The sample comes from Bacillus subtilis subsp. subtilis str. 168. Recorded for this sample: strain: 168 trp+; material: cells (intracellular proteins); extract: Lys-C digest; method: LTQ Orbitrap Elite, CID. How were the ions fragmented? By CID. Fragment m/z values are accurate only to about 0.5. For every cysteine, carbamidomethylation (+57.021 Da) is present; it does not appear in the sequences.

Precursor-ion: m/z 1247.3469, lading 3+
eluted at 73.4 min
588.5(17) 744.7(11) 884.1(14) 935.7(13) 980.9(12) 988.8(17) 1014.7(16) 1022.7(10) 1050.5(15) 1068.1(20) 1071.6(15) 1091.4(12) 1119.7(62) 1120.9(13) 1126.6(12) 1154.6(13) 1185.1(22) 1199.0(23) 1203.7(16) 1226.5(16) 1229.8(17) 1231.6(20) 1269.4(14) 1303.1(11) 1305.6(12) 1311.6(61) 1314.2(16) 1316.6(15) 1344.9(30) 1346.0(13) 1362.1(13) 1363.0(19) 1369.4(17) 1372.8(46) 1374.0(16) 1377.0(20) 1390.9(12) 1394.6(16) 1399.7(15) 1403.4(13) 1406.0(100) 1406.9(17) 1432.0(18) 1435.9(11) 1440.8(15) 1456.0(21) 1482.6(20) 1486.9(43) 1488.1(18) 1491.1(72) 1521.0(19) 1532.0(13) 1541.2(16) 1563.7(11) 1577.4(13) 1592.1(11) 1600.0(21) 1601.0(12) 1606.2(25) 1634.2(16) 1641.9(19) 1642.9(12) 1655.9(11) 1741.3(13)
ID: (+26.02)-LEELGVHAIMPGASPIGSGQGILNPLNLSFIIEQAK 0.25
Fragment annotation:
- 588.5: y5
- 935.7: y8
- 1014.7: b21^2+
- 1119.7: b10
- 1120.9: b10 M+1
- 1199.0: y23^2+
- 1311.6: y26^2+
- 1372.8: y12
- 1374.0: y12 M+1
- 1377.0: y27^2+
- 1403.4: b28^2+
- 1486.9: y13
- 1488.1: y13 M+1
- 1600.0: y14
- 1601.0: y14 M+1
- 1641.9: b16
- 1642.9: b16 M+1